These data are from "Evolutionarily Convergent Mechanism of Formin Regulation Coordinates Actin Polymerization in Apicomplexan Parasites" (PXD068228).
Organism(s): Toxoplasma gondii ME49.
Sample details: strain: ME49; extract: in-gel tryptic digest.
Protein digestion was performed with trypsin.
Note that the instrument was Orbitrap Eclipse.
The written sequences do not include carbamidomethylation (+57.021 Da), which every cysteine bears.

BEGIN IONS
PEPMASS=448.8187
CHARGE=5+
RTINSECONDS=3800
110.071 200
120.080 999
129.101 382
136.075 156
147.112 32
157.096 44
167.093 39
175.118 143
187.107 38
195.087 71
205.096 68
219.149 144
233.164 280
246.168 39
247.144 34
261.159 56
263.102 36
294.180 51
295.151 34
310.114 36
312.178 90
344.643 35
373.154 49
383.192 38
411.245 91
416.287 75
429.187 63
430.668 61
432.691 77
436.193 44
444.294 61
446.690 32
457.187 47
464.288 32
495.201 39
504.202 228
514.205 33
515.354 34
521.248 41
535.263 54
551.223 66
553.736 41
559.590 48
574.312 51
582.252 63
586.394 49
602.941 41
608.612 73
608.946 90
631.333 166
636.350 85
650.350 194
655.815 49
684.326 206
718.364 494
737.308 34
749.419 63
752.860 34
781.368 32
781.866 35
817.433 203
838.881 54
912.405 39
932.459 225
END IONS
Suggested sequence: LFGVFDGHGPSGHDVSGYVHR
Reliability: 0.99
Modifications: none; Precursor mass error: +0.5 ppm; Intensity explained: 74%; Protein's organism: Toxoplasma gondii; Stretches of unproven order: L1-F2, G3-V4, P10-G12
Explained peaks: 175.118: y1, 312.178: y2, 411.245: y3, 574.312: y4, 631.333: y5, 718.364: y6, 817.433: y7, 932.459: y8, 535.263: y9²⁺, 655.815: y12²⁺, 684.326: y13²⁺, 752.860: y14²⁺, 781.368: y15²⁺, 521.248: y15³⁺, 838.881: y16²⁺, 559.590: y16³⁺, 608.612: y17³⁺, 261.159: b2, 295.151: y2-NH3, 233.164: a2, 129.101: internal GV-CO, 157.096: internal GV, 167.093: internal GH-CO, 187.107: internal VS, 195.087: internal GH, 205.096: internal FG, 219.149: internal VF-CO, 247.144: internal VF, 263.102: internal FD, 310.114: internal DGH, 457.187: internal FDGH, 110.071: Imm-H, 120.080: Imm-F, 136.075: Imm-Y, 608.946: y17³⁺+i, 781.866: y15²⁺+i